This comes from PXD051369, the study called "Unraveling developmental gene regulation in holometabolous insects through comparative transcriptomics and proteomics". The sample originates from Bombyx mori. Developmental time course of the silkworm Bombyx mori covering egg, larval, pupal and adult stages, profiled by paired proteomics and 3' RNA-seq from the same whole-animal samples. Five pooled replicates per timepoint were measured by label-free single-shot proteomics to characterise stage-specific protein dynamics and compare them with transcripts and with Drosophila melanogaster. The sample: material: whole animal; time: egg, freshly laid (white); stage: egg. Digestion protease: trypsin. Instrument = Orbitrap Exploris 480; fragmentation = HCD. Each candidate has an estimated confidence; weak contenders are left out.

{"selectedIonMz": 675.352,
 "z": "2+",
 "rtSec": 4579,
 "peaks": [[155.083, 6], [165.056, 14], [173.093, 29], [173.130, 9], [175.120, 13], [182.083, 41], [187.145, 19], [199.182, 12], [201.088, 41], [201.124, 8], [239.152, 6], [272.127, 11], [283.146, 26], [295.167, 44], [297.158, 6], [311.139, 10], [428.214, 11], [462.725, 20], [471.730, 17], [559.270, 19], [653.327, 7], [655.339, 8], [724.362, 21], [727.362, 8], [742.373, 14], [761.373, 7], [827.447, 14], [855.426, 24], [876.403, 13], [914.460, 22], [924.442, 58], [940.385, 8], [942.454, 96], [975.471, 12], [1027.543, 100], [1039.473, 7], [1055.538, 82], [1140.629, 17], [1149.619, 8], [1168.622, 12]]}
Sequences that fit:
1. AEAMRPAQSILY, probability 99%
Modified residues: none; Calculated monoisotopic mass: 1348.6809 Da; Cleavages seen: 8 of 11; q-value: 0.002; Species: Bombyx mori; Termini: one end was not made by the enzyme; Residues whose order the peaks leave open: A1-E2, M4-R5, P6-A7
Identified fragments: a2 173.09, SI-CO internal 173.13, y1 182.08, b2 201.09, SI internal 201.12, b3 272.13, y2 295.17, PAQ internal 297.16, b8^2+ 428.21, b9-H2O^2+ 462.73, b9^2+ 471.73, b5 559.27, b7 727.36, b8 855.43, a9 914.46, b9-H2O 924.44, b9 942.45, a10 1027.54, b10 1055.54, a11 1140.63, y10 1149.62, b11 1168.62